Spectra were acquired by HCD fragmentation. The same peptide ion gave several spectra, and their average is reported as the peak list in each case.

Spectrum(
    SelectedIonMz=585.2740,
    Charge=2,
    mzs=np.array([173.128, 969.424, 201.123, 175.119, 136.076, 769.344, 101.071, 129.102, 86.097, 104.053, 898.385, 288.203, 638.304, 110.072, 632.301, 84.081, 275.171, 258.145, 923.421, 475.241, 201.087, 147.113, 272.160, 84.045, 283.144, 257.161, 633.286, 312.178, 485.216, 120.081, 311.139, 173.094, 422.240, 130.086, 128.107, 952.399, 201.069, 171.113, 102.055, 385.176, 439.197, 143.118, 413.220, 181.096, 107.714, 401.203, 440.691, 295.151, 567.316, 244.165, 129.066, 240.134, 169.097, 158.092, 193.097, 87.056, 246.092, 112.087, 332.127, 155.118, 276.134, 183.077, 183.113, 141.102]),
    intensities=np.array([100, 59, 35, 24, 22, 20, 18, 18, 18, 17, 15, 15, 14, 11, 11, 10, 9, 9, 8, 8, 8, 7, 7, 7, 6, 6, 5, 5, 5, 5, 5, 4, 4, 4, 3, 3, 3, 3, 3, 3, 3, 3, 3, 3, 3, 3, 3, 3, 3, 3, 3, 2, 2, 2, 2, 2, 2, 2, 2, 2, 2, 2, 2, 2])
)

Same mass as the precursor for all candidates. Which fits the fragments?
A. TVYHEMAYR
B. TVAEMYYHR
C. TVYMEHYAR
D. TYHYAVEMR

Candidate B.

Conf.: very high, 99%
Peak labels:
  84.045 immonium E-18
  102.055 immonium E
  104.053 immonium M
  110.072 immonium H
  112.087 immonium R-17
  136.076 immonium Y
  143.118 int VA-28
  158.092 y1-17
  171.113 int VA
  173.094 int AE-28
  173.128 a2
  175.119 y1
  183.077 int AE-18
  183.113 b2-18
  201.087 int AE
  201.123 b2
  244.165 a3
  272.160 b3
  295.151 y2-17
  311.139 y4-17^2
  312.178 y2
  332.127 int AEM
  385.176 y5^2
  401.203 b4
  440.691 y6-18^2
  475.241 y3
  485.216 y7^2
  638.304 y4
  769.344 y5
  898.385 y6
  952.399 y7-17
  969.424 y7